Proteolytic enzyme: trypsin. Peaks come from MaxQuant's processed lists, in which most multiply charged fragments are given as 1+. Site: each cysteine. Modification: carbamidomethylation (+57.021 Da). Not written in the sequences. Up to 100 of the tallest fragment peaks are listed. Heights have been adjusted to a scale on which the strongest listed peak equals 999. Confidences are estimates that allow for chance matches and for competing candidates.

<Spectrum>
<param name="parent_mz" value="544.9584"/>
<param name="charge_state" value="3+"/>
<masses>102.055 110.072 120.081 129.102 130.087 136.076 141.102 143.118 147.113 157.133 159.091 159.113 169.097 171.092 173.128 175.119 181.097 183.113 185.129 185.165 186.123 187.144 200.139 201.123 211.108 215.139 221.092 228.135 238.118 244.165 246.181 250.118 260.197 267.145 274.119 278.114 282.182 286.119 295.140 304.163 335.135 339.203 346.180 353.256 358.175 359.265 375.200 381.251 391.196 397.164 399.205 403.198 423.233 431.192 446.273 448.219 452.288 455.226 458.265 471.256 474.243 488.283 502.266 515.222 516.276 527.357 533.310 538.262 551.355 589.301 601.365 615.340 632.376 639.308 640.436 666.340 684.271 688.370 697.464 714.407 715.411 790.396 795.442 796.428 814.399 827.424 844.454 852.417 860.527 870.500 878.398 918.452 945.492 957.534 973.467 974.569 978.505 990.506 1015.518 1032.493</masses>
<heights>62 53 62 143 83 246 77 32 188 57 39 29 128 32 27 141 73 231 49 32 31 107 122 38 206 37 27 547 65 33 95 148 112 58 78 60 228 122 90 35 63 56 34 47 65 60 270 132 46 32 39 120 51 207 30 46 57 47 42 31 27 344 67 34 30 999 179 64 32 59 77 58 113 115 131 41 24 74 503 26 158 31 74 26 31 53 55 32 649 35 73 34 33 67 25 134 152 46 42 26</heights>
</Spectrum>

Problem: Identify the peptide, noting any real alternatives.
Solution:
1. TLKDMVTENLIAER 0.99

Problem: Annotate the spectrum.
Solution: 175.119 [y1], 304.163 [y2], 375.200 [y3], 488.283 [y4], 601.365 [y5], 715.411 [y6], 844.454 [y7], 945.492 [y8], 215.139 [b2], 458.265 [b4], 589.301 [b5], 688.370 [b6], 918.452 [b8], 1032.493 [b9], 358.175 [y3-NH3], 471.256 [y4-NH3], 827.424 [y7-NH3], 187.144 [a2], 102.055 [immonium E]

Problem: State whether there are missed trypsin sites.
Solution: Uncut after K3; total 1.

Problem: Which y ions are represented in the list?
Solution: y1, y2, y3, y4, y5, y6, y7 and y8.

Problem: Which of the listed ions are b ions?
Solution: b2, b4, b5, b6, b8 and b9.